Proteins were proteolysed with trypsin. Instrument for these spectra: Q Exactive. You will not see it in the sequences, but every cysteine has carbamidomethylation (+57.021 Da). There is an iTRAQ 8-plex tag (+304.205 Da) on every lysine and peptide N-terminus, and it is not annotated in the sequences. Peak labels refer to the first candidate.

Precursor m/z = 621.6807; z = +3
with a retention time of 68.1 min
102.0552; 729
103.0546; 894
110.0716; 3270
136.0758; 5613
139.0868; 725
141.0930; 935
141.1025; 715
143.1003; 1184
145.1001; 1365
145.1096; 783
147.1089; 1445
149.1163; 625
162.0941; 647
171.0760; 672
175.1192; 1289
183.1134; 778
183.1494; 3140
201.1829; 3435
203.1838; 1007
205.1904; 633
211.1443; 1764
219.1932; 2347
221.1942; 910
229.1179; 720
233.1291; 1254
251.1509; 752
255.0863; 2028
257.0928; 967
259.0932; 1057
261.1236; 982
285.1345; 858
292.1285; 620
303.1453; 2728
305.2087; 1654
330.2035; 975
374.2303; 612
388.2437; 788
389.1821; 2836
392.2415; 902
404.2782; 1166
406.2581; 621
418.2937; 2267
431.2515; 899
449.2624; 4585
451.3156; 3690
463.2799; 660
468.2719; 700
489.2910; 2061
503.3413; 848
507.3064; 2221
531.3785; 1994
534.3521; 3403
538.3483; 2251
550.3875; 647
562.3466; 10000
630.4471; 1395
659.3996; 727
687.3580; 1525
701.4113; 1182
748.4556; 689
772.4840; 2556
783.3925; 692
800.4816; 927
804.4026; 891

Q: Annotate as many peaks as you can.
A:
303.1453,y2
804.4026,y6
392.2415,b1
449.2624,b2
562.3466,b3
659.3996,b4
772.4840,b5
285.1345,y2-H2O
431.2515,b2-H2O
534.3521,a3
389.1821,internal PYQ
110.0716,immonium H
136.0758,immonium Y
305.2087,tag ion

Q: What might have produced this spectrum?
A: SGIPIVTSPYQIHF
P(correct): 99%

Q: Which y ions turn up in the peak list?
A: y2 and y6.